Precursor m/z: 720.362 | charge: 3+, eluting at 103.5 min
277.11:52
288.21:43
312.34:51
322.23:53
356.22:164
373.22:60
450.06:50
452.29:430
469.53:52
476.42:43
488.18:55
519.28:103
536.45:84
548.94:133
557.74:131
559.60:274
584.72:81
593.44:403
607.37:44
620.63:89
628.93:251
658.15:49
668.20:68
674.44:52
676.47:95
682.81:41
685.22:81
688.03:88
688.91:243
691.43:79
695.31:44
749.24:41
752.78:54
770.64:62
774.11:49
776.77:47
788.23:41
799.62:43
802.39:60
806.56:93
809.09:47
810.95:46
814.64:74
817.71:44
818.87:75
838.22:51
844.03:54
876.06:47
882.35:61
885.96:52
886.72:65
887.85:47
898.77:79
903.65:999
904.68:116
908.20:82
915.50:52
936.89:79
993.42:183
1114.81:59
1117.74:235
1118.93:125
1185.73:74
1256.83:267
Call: IDLSNNQISEAAPDAFQGLR
ID confidence: 99%
Competing matches: -
PTMs: none
Monoisotopic mass: 2158.0655 Da
Explained intensity: 51%
Organism: Gallus gallus
Measured neutral mass: 2158.064 Da
Residues whose order the peaks leave open: I1-N5, N6-Q7, S9-E10, D14-A15, F16-Q17, G18-L19
Peak labels: y8 903.65, y8²⁺ 452.29, b11²⁺ 593.44, b12 1256.83, b12²⁺ 628.93, b19²⁺ 993.42, b10-H2O²⁺ 548.94, y8 iso1 904.68, y7 806.56, y13²⁺ 688.03, b17²⁺ 908.20, b11-H2O²⁺ 584.72, b8 898.77, b11 1185.73, y8-NH3 886.72, b15²⁺ 770.64, b10 1114.81, y8-NH3 iso1 887.85, y15²⁺ 809.09

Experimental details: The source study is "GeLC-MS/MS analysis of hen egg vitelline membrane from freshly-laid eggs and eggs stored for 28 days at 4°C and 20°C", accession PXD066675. This sample is of Gallus gallus origin. Sample conditions: strain: Lohmann Tradition laying hens; material: egg vitelline membrane; time: 28 days storage; treatment: storage at 20 °C. Digestion was done with trypsin. Mass spectrometer: LTQ Orbitrap Velos. Expect fragment mass errors of up to 0.5 m/z.